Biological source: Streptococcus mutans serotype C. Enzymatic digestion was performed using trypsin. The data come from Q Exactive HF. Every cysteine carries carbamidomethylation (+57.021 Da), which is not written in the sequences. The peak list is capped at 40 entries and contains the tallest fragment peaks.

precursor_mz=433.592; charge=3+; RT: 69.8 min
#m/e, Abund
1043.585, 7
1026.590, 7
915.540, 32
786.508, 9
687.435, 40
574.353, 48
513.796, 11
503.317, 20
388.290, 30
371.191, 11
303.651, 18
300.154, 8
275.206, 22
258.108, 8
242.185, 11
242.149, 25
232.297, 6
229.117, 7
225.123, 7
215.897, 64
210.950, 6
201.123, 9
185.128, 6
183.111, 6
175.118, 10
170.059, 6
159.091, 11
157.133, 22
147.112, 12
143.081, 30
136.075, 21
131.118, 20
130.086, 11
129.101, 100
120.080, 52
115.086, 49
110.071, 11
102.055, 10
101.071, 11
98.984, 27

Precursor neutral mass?
Taking the proton mass 1.00728 off the m/z and then multiplying by 3 gives 1297.754 Da.

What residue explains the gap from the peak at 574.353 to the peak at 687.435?
Taking the difference yields 113.082, in agreement with leucine or isoleucine (L/I), residue mass 113.084.

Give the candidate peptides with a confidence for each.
{"AALQEVLADLKK": "90%"}

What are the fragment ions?
101.07 (imm Q); 102.06 (imm E); 115.09 (a2); 129.10 (y1-H2O); 130.09 (y1-NH3); 143.08 (b2); 147.11 (y1); 275.21 (y2); 300.15 (int(LAD)); 371.19 (int(LQE)); 388.29 (y3); 503.32 (y4); 513.80 (y9-NH3^2); 574.35 (y5); 687.44 (y6); 786.51 (y7); 915.54 (y8)